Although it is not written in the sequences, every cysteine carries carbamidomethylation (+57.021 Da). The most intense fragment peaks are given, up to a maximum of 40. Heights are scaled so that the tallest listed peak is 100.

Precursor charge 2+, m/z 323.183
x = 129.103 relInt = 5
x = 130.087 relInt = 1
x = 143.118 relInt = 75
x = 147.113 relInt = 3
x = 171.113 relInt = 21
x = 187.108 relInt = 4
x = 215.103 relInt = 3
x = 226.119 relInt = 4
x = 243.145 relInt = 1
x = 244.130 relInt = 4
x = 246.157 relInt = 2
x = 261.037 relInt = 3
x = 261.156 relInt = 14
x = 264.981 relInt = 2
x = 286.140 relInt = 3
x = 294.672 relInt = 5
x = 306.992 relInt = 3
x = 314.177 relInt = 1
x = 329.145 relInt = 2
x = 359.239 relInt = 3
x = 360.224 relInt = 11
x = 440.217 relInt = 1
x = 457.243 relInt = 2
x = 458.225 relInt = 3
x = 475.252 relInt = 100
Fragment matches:
* 129.103 = y1-H2O
* 130.087 = y1-NH3
* 143.118 = a2
* 147.113 = y1
* 171.113 = b2
* 187.108 = internal-DV-CO
* 215.103 = internal-DV
* 243.145 = y2-H2O
* 244.130 = y2-NH3
* 261.156 = y2
* 286.140 = b3
* 294.672 = y5++
* 314.177 = prec-H2O++
* 329.145 = internal-DVN
* 360.224 = y3
* 457.243 = y4-H2O
* 458.225 = y4-NH3
* 475.252 = y4
Best candidate: GLDVNK
Certainty: firm
Mods: none
Theoretical neutral mass: 644.3493 Da
Measured neutral mass: 644.351 Da
Order not fixed by the main ion series: none

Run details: Species sampled: Homo sapiens. Enzymatic digestion was performed using trypsin. The fragmentation method was HCD.